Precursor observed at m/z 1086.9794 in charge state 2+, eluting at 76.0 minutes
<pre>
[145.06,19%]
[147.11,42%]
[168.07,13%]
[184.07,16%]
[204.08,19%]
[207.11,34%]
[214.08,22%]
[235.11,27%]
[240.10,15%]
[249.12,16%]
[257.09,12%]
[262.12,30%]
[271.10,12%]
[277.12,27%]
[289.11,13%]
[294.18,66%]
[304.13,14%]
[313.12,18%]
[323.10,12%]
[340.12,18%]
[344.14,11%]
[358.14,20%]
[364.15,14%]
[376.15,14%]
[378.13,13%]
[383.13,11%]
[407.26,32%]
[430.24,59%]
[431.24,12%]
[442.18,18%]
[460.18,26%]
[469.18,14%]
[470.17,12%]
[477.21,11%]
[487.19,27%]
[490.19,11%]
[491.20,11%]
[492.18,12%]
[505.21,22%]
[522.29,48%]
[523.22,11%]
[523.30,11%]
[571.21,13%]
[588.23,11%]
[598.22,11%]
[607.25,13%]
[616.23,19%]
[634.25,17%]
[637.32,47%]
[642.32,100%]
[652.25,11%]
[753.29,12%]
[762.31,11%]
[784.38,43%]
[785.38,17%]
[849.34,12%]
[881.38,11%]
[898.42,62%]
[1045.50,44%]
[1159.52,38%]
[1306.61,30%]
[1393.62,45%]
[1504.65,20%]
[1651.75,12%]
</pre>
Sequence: GSGSSFEQSFNFNFDDLFK, almost certain, 99%
Mods: none
Error: +0.3 ppm
Matched intensity: 56%
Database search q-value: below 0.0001
From protein: DnaJ homolog subfamily B member 9 (DNAJB9, Q9UBS3)
Residues: 102-120
Neutral mass: 2171.944 Da
Peaks accounted for:
147.11	y(1)
294.18	y(2)
407.26	y(3)
522.29	y(4)
637.32	y(5)
784.38	y(6)
898.42	y(7)
1045.50	y(8)
1306.61	y(10)
1393.62	y(11)
145.06	b(2)
289.11	b(4)
376.15	b(5)
523.22	b(6)
652.25	b(7)
1504.65	y(12)-NH3
184.07	b(3)-H2O
271.10	b(4)-H2O
358.14	b(5)-H2O
505.21	b(6)-H2O
634.25	b(7)-H2O
762.31	b(8)-H2O
849.34	b(9)-H2O
207.11	int(SF-CO)
235.11	int(SF)
249.12	int(FE-CO)
262.12	int(FN)
277.12	int(FE)
344.14	int(DDL)
378.13	int(FDD)
477.21	int(QSFN)

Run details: The biological source of the sample is Homo sapiens. Sample conditions: material: whole ejaculate; clinical group: healthy normozoospermic fertile. Protein cleavage by trypsin. Acquired on Q Exactive HF.